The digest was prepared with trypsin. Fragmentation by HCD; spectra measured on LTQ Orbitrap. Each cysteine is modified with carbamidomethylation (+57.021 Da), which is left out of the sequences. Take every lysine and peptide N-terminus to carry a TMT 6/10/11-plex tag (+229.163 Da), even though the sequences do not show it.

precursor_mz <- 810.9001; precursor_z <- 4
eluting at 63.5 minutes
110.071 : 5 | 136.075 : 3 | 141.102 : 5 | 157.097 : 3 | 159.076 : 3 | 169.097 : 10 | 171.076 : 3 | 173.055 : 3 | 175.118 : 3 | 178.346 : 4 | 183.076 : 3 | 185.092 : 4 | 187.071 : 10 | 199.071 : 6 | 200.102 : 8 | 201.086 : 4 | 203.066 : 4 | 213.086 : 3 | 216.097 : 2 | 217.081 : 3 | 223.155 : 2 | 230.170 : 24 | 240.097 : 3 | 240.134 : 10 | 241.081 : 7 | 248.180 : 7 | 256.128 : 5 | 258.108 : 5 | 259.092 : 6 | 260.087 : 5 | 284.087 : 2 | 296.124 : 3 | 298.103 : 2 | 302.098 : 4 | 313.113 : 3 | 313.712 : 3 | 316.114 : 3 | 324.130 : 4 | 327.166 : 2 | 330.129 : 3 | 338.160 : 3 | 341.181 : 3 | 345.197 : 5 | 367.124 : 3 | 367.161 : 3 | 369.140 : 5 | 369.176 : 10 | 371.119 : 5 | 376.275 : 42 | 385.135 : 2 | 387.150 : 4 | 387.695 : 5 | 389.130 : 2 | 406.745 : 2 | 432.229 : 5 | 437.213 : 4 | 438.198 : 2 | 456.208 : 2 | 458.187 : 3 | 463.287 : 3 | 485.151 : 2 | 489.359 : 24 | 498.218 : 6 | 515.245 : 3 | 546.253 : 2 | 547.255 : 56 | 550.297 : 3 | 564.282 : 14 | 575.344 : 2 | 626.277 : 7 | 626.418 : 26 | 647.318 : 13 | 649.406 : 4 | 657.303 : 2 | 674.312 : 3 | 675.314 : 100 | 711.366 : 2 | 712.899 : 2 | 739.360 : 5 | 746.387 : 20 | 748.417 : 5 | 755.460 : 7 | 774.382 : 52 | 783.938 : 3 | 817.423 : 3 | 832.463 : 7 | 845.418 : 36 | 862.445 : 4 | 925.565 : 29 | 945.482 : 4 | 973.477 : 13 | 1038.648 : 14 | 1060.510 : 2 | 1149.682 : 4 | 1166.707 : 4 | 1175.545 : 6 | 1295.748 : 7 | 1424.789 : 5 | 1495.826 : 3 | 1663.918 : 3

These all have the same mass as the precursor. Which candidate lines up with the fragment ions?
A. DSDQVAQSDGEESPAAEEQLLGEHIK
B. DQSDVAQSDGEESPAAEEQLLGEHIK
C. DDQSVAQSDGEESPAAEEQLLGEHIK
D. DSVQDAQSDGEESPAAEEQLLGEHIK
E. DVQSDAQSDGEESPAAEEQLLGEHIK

It is A, DSDQVAQSDGEESPAAEEQLLGEHIK. Matched b and y ions per candidate: 27 for A, 25 for B, 25 for C, 25 for D and 24 for E.

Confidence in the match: very high
Fragment annotation:
y1 376.275
y2 489.359
y3 626.418
y3++ 313.712
y4 755.460
y5++ 406.745
y6 925.565
y6++ 463.287
y7 1038.648
y8 1166.707
y9 1295.748
y10 1424.789
y10++ 712.899
y11 1495.826
y11++ 748.417
y12++ 783.938
y13 1663.918
y13++ 832.463
b1 345.197
b2 432.229
b3 547.255
b4 675.314
b5 774.382
b6 845.418
b7 973.477
b8 1060.510
b9 1175.545
y8-NH3 1149.682
y8-NH3++ 575.344
b4-H2O 657.303
a4 647.318
a5 746.387
a6 817.423
a7 945.482
int(PA-CO) 141.102
int(SP-CO) 157.097
int(GE-CO) 159.076
int(PA) 169.097
int(DG) 173.055
int(AE-H2O) 183.076
int(SP) 185.092
int(GE) 187.071
int(ES-H2O) 199.071
int(AQ) 200.102
int(AE) 201.086
int(SD) 203.066
int(QS) 216.097
int(ES) 217.081
int(EQ-H2O) 240.097
int(PAA) 240.134
int(EE-H2O) 241.081
int(SPA) 256.128
int(EQ) 258.108
int(EE) 259.092
int(SDG) 260.087
int(DGE-H2O) 284.087
int(GEE-H2O) 298.103
int(DGE) 302.098
int(GEE) 316.114
int(GEH) 324.130
int(SPAA) 327.166
int(AEE) 330.129
int(EEQ-H2O) 369.140
int(PAAE) 369.176
int(EEQ) 387.150
int(SDGE) 389.130
int(LGEH) 437.213
int(AEEQ) 458.187
int(PAAEE) 498.218
int(PAAEEQ) 626.277
imm H 110.071
whole tag 230.170